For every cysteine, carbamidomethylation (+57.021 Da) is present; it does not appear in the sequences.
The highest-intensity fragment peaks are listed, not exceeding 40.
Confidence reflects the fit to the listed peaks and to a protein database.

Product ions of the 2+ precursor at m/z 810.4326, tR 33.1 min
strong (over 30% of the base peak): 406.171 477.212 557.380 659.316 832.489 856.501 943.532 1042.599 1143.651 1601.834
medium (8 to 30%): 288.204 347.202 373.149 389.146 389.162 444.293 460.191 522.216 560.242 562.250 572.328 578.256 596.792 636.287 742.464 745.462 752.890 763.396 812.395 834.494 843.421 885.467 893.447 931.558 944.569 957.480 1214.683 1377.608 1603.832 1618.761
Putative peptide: NYQATVSNGQLGVLR
Match confidence: 99%
PTMs: none | Molecular formula: C69H114N22O23 | Calculated mass: 1618.8427 Da | Mass error: +4.9 ppm | Backbone bonds with an ion: 9 of 14 | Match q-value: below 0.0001 | Protein: TonB-dependent receptor (CCNA_00185, A0A0H3C662) | Species: Caulobacter vibrioides | Neutral mass: 1618.851 Da | Order not shown by the fragments: N1-Q3, G9-Q10, G12-V13, L14-R15
Assignments:
288.204 y2
389.146 b3-17
406.171 b3
444.293 y4
460.191 b4-17
477.212 b4
557.380 y5
560.242 b5-18
572.328 y11^2+
578.256 b5
659.316 b6-18
742.464 y7
856.501 y8
943.532 y9
1042.599 y10
1143.651 y11
1214.683 y12

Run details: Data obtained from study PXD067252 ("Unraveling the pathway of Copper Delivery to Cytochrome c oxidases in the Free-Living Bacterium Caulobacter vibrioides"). Derived from Caulobacter vibrioides NA1000. Experimental condition: strain: NA1000; material: whole cells. Enzyme used for proteolysis: trypsin. Acquisition was done on timsTOF Pro.